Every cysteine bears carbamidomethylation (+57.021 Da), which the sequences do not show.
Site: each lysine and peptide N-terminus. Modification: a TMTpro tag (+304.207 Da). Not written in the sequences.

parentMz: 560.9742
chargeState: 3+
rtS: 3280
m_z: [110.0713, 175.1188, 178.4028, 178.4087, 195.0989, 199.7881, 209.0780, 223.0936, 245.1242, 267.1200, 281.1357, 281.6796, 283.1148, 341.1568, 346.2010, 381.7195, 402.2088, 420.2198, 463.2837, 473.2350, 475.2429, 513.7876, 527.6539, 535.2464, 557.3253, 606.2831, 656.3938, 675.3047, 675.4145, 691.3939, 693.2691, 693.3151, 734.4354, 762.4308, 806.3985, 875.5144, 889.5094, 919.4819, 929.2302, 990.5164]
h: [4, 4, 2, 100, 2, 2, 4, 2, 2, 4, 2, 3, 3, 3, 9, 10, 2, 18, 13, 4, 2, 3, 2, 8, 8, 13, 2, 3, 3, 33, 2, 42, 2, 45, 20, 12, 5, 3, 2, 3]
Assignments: {"y1+": 175.12, "y4+": 420.22, "y5+": 535.25, "y6+": 606.28, "y7+": 693.32, "y8+": 806.40, "y9+": 919.48, "y10+": 990.52, "b2+": 463.28, "b4+": 691.39, "b5+": 762.43, "b6+": 875.51, "y2-NH3+": 245.12, "y4-H2O+": 402.21, "y7-H2O+": 675.30, "a5+": 734.44}
Best candidate: SAVEALLSADSASR
Posterior probability: 99%
Alternative assignments: -
Mods: only the fixed ones; Error: -0.4 ppm; Matched intensity: 55%; Bond coverage: 9 of 13; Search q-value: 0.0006; Species: Homo sapiens; Observed mass: 1679.901 Da; Termini: one end was not made by the enzyme; Stretches of unproven order: S1-A2, V3-E4, S11-S13

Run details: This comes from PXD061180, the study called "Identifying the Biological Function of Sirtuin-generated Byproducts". organism=Homo sapiens. Sample details: strain: HCT116; material: cell lysate; extract: soluble fraction after 48-58 °C heat gradient; multiplexed treatments: water control, O-acetyl-ADP-ribose, ADP-ribose, nicotinamide, NAD, AMP (1 mM each). Proteins were subjected to digestion with trypsin. Fragmentation was carried out by HCD, with Orbitrap Fusion Lumos as the instrument.